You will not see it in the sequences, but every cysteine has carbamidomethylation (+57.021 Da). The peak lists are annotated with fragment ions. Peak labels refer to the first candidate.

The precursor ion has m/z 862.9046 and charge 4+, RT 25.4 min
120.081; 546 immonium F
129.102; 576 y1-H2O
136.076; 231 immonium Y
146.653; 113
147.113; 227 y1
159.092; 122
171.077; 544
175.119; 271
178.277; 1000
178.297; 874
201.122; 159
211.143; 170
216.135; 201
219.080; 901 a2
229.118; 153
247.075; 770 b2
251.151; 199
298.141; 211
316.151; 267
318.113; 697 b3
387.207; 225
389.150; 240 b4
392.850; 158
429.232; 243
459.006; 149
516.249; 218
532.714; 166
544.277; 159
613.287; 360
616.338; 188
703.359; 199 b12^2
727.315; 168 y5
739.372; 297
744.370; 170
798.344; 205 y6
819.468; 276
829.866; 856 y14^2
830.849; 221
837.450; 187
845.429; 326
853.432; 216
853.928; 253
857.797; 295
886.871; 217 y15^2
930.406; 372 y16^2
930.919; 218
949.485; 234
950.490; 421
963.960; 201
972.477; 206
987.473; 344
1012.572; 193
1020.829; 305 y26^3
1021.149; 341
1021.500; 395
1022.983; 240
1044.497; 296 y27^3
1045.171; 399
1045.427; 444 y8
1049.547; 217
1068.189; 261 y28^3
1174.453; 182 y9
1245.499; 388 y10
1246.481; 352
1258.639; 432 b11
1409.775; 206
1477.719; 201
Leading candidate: DMAAFNERPIIFALSNPTSKAECSAEQCYK, probability 0.90
PTMs: only the fixed ones
Chemical formula: C148H230N40O49S3
Intensity explained: 40%
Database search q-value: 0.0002

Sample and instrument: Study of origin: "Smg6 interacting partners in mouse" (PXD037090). Organism of origin: Mus musculus. Recorded for this sample: material: chromatoid body from testis; genotype: Smg6 germ-cell conditional knockout (Ngn3-Cre); extract: DDX4 immunoprecipitation (chromatoid body isolation). Proteins were digested with trypsin. Acquisition: HCD on LTQ Orbitrap Elite.